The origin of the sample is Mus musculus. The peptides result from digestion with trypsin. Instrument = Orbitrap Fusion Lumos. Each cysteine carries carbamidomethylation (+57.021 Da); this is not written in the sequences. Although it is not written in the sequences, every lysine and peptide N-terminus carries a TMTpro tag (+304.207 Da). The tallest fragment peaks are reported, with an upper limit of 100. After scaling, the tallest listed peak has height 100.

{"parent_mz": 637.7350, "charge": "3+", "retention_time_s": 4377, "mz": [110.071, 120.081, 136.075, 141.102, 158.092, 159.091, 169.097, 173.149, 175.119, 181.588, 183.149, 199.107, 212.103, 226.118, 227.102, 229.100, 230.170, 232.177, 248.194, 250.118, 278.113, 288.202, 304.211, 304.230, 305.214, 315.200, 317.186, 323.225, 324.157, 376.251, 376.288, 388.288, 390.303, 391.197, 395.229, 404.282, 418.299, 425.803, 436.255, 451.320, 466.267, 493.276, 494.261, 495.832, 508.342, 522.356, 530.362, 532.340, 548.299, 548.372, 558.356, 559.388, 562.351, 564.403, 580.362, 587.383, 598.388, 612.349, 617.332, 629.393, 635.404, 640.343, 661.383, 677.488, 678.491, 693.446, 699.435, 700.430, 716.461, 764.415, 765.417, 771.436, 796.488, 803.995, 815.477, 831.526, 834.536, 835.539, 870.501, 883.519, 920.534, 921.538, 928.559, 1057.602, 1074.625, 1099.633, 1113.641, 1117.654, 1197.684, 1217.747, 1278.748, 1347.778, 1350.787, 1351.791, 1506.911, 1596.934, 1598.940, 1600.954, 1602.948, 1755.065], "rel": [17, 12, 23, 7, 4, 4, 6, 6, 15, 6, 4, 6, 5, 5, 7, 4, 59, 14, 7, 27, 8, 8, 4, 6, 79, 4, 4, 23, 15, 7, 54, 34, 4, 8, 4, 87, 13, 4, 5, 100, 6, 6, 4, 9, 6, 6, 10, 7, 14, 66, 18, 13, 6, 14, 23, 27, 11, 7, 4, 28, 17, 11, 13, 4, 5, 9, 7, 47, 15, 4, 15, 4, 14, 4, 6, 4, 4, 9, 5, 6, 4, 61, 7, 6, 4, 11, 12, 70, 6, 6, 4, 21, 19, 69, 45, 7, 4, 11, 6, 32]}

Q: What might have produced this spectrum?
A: VPGKPMIEK [secure, 99%]

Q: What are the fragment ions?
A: 305.214: cleaved tag; 376.288: a1; 404.282: b1; 451.320: y1; 495.832: b4(2+); 530.362: a3; 558.356: b3; 562.351: y2-H2O; 580.362: y2; 587.383: int(PGK); 693.446: y3; 815.477: int(PGKPM); 921.538: y5; 928.559: int(PGKPMI)